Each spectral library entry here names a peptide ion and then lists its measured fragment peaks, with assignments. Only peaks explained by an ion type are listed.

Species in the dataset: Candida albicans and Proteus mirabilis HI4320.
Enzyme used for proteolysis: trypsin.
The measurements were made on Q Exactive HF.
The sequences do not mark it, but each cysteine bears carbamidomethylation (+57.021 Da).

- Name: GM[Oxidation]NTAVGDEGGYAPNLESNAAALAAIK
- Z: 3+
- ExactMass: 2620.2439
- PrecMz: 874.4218
mz,rel_int,label
129.102,23,y1-H2O
130.086,17,y1-NH3
136.076,75,imm. Y
147.113,27,y1
157.133,10,internal AL-CO
184.108,16,internal PN-CO
185.129,11,internal AL
205.064,22,b2
212.103,100,internal PN
216.098,21,internal NT
228.135,12,internal NL
255.109,8,b3-CH4SO
256.165,19,internal AAL
260.196,19,y2
262.086,9,internal M[Oxidation]N
278.114,9,internal GGY
302.098,9,internal GDE
319.107,12,b3
325.187,43,internal PNL
327.201,21,internal AAAL
331.234,26,y3
402.147,12,b4-H2O
402.272,36,y4
420.152,13,b4
454.230,28,internal PNLE
473.185,16,b5-H2O
491.186,13,b5
515.353,19,y5
572.250,13,b6-H2O
573.232,14,b6-NH3
586.391,28,y6
590.261,11,b6
657.437,32,y7
728.469,22,y8
842.510,11,y9
929.543,48,y10
1058.585,32,y11
1382.756,22,y14
ID confidence: secure

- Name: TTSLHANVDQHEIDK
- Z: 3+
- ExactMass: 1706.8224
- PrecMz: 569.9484
mz,rel_int,label
129.102,40,y1-H2O
130.086,100,y1-NH3
147.113,30,y1
175.106,32,a2
181.108,12,internal HA-CO
185.092,23,b2-H2O
186.086,8,internal AN
203.102,13,b2
209.104,25,internal HA
239.114,5,internal HE-CO
244.129,6,y2-H2O
249.097,21,internal HE-H2O
251.150,10,internal LH
262.139,31,y2
267.109,17,internal HE
272.124,23,b3-H2O
320.171,14,internal SLH-H2O
321.167,6,y5++
323.144,7,internal HAN
338.182,22,internal SLH
375.224,16,y3
376.684,6,y6-NH3++
395.168,7,internal QHE
409.218,6,internal SLHA
486.256,9,y4-H2O
504.264,15,y4
510.194,8,internal DQHE
540.275,6,b5
611.313,5,b6
641.325,16,y5
752.359,10,y6-NH3
769.379,6,y6
866.395,8,y7-H2O
884.407,8,y7
939.455,6,b9
1097.520,7,y9
1168.560,9,y10
ID confidence: secure

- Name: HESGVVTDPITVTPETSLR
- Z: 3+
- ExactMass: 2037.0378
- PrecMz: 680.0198
mz,rel_int,label
175.119,55,y1
267.107,66,b2
302.172,28,internal TVT
476.279,37,y4
510.229,54,b5
702.376,93,y6
803.423,67,y7
825.374,100,b8
902.487,40,y8
1003.538,89,y9
ID confidence: secure

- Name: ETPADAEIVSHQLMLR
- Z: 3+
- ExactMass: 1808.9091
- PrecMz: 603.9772
mz,rel_int,label
158.094,14,y1-NH3
175.119,42,y1
203.103,32,a2
213.087,58,b2-H2O
284.125,81,internal PAD
310.141,17,b3-H2O
316.113,48,internal DAE
355.163,28,internal PADA
387.151,25,internal ADAE
419.242,23,y3
484.204,52,internal PADAE
532.326,34,y4
597.285,25,internal PADAEI
660.389,45,y5
797.444,44,y6
884.477,100,y7
983.543,90,y8
1096.622,34,y9
ID confidence: secure